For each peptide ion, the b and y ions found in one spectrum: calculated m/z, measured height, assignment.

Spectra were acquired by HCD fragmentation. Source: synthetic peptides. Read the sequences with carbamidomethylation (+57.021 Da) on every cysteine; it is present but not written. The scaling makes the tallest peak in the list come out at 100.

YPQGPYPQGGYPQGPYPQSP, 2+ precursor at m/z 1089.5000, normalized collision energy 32
[1750.786,11] b16
[1490.670,15] b14
[1433.648,18] b13
[1305.590,5] b12
[1208.537,89] b11
[1190.548,6] y11
[1045.474,45] b10
[988.452,13] b9
[970.463,28] y9
[931.431,20] b8
[803.372,6] b7
[745.352,16] y7
[706.320,30] b6
[688.330,8] y6
[591.277,3] y5
[543.256,50] b5
[446.203,9] b4
[428.214,100] y4
[389.182,6] b3
[331.161,6] y3
[261.123,9] b2
[203.103,19] y2
[116.071,8] y1

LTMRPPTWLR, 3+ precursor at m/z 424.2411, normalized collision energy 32
[983.513,3] b8
[769.436,45] y6
[672.383,5] y5
[579.316,100] y9^2
[575.330,4] y4
[528.792,56] y8^2
[474.282,5] y3
[463.272,6] y7^2
[385.221,9] y6^2
[336.695,2] y5^2
[300.170,4] b5^2
[288.203,7] y2
[215.139,7] b2
[175.119,42] y1

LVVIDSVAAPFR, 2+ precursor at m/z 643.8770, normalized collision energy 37
[1173.663,1] y11
[1074.594,22] y10
[975.526,25] y9
[862.442,38] y8
[747.415,33] y7
[660.383,8] y6
[627.371,1] b6
[561.314,28] y5
[490.277,15] y4
[425.312,1] b4
[419.240,17] y3
[322.187,1] y2
[312.228,20] b3
[213.160,100] b2
[175.119,10] y1

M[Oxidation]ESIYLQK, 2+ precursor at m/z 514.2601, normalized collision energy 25
[881.407,2] b7
[880.477,19] y7
[753.349,4] b6
[751.435,100] y6
[664.403,26] y5
[640.265,8] b5
[551.319,53] y4
[477.201,6] b4
[388.255,29] y3
[376.221,1] y6^2
[364.117,14] b3
[332.705,1] y5^2
[277.085,52] b2
[276.163,1] y4^2
[275.171,24] y2
[147.113,24] y1

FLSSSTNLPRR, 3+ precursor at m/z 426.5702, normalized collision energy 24
[655.400,1] y5
[565.817,15] y10^2
[509.275,100] y9^2
[465.759,7] y8^2
[428.273,1] y3
[422.243,3] y7^2
[378.727,1] y6^2
[348.192,1] b3
[328.204,1] y5^2
[261.160,6] b2
[175.119,1] y1

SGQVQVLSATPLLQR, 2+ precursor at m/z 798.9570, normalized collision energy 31
[1324.795,11] y12
[1225.726,43] y11
[1097.668,51] y10
[998.599,100] y9
[885.515,80] y8
[798.483,42] y7
[727.446,26] y6
[712.399,5] b7
[626.398,36] y5
[599.315,15] b6
[500.246,15] b5
[443.261,1] y8^2
[416.262,5] y3
[372.188,27] b4
[303.178,5] y2
[273.119,53] b3
[175.119,8] y1
[145.061,5] b2

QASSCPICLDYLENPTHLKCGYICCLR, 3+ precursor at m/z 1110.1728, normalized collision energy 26
[1565.208,21] y25^2
[1521.692,17] y24^2
[1479.702,36] y11
[1398.160,100] y22^2
[1342.643,18] y10
[1293.092,68] y20^2
[1229.559,22] y9
[1213.077,36] y19^2
[1099.021,21] y17^2
[1017.490,15] y16^2
[960.948,13] y15^2
[896.426,45] y14^2
[839.405,52] y13^2
[790.878,13] y12^2
[608.264,13] y4
[534.198,34] b5
[374.167,38] b4
[287.135,27] b3
[200.103,61] b2
[175.119,19] y1

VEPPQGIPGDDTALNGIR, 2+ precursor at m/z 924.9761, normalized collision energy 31
[1620.834,1] y16
[1523.781,3] y15
[1426.729,1] y14
[1298.670,4] y13
[1241.648,1] y12
[1128.564,39] y11
[1031.512,1] y10
[974.490,1] y9
[875.442,1] y17^2
[859.463,3] y8
[810.921,100] y16^2
[762.394,6] y15^2
[744.436,4] y7
[721.388,6] b7
[713.868,1] y14^2
[643.389,1] y6
[621.328,1] y12^2
[608.304,1] b6
[572.352,1] y5
[564.786,2] y11^2
[551.282,1] b5
[459.267,1] y4
[423.224,1] b4
[345.224,1] y3
[326.171,1] b3
[229.118,2] b2
[175.119,1] y1